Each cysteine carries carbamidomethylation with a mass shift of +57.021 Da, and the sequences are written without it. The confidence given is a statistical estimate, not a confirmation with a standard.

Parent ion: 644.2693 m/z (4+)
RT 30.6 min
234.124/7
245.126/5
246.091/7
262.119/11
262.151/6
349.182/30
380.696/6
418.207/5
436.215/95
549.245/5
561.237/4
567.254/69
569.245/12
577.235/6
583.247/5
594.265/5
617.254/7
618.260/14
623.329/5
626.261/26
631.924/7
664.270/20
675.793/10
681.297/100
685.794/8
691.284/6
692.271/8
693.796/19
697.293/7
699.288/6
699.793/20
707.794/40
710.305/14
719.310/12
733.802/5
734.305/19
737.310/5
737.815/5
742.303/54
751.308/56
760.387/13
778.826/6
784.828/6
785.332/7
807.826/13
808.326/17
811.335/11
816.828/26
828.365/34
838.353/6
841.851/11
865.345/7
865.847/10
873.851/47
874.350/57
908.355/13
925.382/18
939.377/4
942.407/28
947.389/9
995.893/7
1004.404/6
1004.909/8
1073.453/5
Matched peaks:
262.151,y2
349.182,y3
436.215,y4
567.254,y5
681.297,y6
828.365,y7
942.407,y8
1073.453,y9
623.329,b7
760.387,b8
380.696,b8²⁺
569.245,b11²⁺
626.261,b13²⁺
707.794,b14²⁺
751.308,b15²⁺
816.828,b16²⁺
873.851,b17²⁺
947.389,b18²⁺
631.924,b18³⁺
1004.404,b19²⁺
245.126,y2-NH3
418.207,y4-H2O
549.245,y5-H2O
664.270,y6-NH3
811.335,y7-NH3
925.382,y8-NH3
234.124,b3-H2O
617.254,b13-H2O²⁺
742.303,b15-H2O²⁺
807.826,b16-H2O²⁺
865.345,b17-NH3²⁺
995.893,b19-NH3²⁺
246.091,int MN
262.119,int NF
808.326,b16-H2O²⁺+i
865.847,b17-NH3²⁺+i
874.350,b17²⁺+i
1004.909,b19²⁺+i
Potential peptides:
  GPPSR(me)GGHM(ox)DDGGYSMNFNMSSSR 99%
Mods: methylation on R5 and oxidation on M9 | Calculated mass: 2573.0482 Da | Precursor error: -0.0 ppm | Explained intensity: 79% | Order not shown by the fragments: G1-G7, M9-D11, S23-R24

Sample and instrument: organism=Homo sapiens. Digestion of the proteins employed trypsin. Acquired with HCD fragmentation.